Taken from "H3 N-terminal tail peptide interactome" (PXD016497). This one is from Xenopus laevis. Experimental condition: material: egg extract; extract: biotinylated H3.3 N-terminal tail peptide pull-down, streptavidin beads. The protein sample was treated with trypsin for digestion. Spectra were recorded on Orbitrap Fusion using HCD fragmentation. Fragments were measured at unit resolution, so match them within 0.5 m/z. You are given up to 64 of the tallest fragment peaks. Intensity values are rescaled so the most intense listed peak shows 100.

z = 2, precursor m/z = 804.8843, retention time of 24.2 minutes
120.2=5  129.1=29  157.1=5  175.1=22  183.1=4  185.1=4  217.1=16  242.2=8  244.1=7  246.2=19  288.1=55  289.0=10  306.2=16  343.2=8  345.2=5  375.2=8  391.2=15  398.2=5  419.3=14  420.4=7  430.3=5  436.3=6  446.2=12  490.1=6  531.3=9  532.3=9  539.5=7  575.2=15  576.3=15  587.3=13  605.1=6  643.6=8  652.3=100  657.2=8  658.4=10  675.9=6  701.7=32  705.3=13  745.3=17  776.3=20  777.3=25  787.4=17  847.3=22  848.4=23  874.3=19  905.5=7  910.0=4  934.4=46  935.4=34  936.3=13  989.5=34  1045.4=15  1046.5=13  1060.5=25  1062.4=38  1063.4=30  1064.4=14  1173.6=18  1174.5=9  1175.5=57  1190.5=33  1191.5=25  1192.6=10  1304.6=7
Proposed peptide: FSALQQSAAESQDAR
P(correct): 99%
Also possible: none found
Modifications: none
Molecular formula: C66H105N21O26
Monoisotopic mass: 1607.7540 Da
Precursor error: +0.1 ppm
Cleavages seen: 10 of 14
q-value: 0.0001
Residues whose order the peaks leave open: F1-A3, S11-D13
Labelled peaks: y1-H2O at 157.1; y1 at 175.1; b2-H2O at 217.1; y2 at 246.2; b3-H2O at 288.1; b3 at 306.2; y3-H2O at 343.2; a4 at 391.2; b4 at 419.3; y5 at 576.3; y12(2+) at 652.3; b6-NH3 at 658.4; y6 at 705.3; b7-NH3 at 745.3; y7 at 776.3; y8 at 847.3; y9 at 934.4; y9+i at 935.4; y10-NH3 at 1045.4; y10 at 1062.4; y10+i at 1063.4; y11-NH3 at 1173.6; y11-NH3+i at 1174.5; y11 at 1190.5; y11+i at 1191.5